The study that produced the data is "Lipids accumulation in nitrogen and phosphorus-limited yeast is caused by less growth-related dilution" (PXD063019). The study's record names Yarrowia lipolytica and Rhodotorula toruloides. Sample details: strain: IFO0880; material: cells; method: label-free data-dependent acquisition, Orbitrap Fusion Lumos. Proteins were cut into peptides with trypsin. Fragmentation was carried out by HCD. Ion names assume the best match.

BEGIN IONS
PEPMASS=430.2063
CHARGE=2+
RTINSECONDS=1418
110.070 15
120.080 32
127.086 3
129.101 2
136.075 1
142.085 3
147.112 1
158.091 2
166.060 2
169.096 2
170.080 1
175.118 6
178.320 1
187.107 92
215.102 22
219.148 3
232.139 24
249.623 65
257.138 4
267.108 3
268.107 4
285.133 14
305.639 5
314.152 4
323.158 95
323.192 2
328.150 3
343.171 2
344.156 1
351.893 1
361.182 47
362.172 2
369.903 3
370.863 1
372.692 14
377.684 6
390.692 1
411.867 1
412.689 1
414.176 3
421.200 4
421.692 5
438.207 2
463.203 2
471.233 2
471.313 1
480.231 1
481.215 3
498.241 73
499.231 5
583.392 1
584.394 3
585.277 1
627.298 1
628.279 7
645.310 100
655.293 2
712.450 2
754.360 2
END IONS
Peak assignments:
Imm-H	110.07
Imm-F	120.08
y1-NH3	158.09
y1	175.12
a2	187.11
b2	215.10
y2	232.14
y4^2	249.62
internal-FH-CO	257.14
internal-HE	267.11
internal-FH	285.13
b5-H2O^2	305.64
y5-H2O^2	314.15
y5^2	323.16
y3-H2O	343.17
b3-H2O	344.16
y3	361.18
b3	362.17
y6^2	372.69
internal-FHE	414.18
precursor-H2O^2	421.20
precursor-NH3^2	421.69
a4	471.23
y4-H2O	480.23
b4-H2O	481.22
y4	498.24
b4	499.23
y5-H2O	627.30
b5	628.28
y5	645.31
ID: DVFHEGR
Estimated probability: 0.99
Modifications: none; Chemical formula: C37H54N12O12; Theoretical neutral mass: 858.3984 Da; Precursor mass error: -0.4 ppm; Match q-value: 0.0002; Precursor neutral mass: 858.398 Da; Residues whose order the peaks leave open: none